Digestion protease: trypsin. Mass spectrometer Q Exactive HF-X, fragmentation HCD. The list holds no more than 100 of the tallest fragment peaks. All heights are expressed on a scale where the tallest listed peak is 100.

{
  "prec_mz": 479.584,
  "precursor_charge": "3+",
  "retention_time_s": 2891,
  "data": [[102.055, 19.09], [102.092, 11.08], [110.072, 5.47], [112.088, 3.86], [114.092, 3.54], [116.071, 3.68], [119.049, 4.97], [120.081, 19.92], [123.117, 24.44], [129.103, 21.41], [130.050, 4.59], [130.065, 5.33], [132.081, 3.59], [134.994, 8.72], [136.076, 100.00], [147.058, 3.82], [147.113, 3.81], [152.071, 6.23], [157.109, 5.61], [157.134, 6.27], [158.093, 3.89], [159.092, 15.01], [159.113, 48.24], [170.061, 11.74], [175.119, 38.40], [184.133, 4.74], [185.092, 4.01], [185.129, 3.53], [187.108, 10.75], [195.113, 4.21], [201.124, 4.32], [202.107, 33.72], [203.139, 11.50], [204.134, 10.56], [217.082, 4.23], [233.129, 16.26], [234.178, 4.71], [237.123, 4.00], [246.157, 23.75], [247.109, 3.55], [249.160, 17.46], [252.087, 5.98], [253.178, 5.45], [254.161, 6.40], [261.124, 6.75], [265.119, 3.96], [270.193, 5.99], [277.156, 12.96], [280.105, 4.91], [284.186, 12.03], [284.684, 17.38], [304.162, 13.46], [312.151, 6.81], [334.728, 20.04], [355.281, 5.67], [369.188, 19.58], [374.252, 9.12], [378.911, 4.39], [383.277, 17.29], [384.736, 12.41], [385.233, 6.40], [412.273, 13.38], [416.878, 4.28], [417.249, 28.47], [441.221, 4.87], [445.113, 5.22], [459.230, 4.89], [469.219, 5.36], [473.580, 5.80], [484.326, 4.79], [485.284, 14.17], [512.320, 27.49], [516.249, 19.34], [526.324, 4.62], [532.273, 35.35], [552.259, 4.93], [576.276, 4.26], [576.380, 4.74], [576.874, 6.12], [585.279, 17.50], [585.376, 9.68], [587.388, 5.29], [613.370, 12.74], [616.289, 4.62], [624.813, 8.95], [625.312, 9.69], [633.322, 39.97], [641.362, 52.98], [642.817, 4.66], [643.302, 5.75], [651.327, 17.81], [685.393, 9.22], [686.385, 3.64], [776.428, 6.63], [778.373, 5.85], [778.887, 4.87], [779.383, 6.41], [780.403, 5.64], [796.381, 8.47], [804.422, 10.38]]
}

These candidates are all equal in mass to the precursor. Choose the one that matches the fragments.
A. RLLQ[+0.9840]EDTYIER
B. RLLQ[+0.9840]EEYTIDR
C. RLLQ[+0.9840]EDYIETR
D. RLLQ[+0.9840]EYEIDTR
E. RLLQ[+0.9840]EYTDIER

Option E, RLLQ[+0.9840]EYTDIER.

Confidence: high
Fragment annotation:
Imm-E	102.06
Imm-R-NH3	112.09
Imm-Y	136.08
y1-H2O+	157.11
y1-NH3+	158.09
y1+	175.12
b2+	270.19
y2+	304.16
a3+	355.28
b3+	383.28
y3+	417.25
precursor-H2O+++	473.58
a4+	484.33
b4+	512.32
y4+	532.27
a5+	613.37
y5-NH3+	616.29
y5+	633.32
b5+	641.36
a6+	776.43
y6-H2O+	778.37
y6+	796.38
b6+	804.42